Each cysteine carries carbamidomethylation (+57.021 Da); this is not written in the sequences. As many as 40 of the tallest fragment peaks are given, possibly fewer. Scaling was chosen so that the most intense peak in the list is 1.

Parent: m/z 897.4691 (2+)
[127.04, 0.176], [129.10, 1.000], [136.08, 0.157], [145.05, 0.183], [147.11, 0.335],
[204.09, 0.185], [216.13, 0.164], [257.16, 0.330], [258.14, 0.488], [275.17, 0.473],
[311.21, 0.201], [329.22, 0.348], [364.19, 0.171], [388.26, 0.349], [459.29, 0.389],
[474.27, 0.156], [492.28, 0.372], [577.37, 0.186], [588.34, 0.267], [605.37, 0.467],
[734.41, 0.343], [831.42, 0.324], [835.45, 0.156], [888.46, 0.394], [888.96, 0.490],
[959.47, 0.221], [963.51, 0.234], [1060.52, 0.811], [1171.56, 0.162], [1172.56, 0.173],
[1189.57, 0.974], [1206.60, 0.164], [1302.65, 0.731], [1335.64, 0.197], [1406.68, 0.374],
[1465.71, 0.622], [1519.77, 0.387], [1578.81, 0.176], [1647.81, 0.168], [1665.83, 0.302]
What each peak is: y1 +K at 147.11; y2 +Q at 275.17; y3 +L at 388.26; y4 +A at 459.29; y5 +E at 588.34; y7 +NE at 831.42; y8 +Q at 959.47; y9 +T at 1060.52; y10 +E at 1189.57; y11 +L at 1302.65; y12 +Y at 1465.71; y13 +I at 1578.81; y14 +S at 1665.83; b2 +KS at 216.13; b3 +I at 329.22; b4 +Y at 492.28; b5 +L at 605.37; b6 +E at 734.41; b7 +T at 835.45; b8 +Q at 963.51; b10 +NE at 1206.60; b11 +E at 1335.64; b12 +A at 1406.68; b13 +L at 1519.77; b14 +Q at 1647.81; y1-H2O at 129.10; y2-H2O at 257.16; y2-NH3 at 258.14; y10-H2O at 1171.56; b3-H2O at 311.21; b4-H2O at 474.27; a5 at 577.37; parent-H2O^2 at 888.46; parent-NH3^2 at 888.96; int SIY at 364.19; Y immonium at 136.08; y10-H2O+i at 1172.56
Best candidate: KSIYLETQNEEALQK, probability 0.99
PTMs: none; Molecular formula: C78H128N20O28; Intensity explained: 96%; Cleavages seen: 13 of 14; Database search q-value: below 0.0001

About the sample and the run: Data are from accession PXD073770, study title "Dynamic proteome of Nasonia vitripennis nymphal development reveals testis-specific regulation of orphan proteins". Source species: Nasonia vitripennis. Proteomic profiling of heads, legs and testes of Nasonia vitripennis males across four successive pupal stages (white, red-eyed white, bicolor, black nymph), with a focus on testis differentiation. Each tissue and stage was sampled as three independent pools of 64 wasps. The proteins underwent trypsin digestion. Instrument | Q Exactive HF.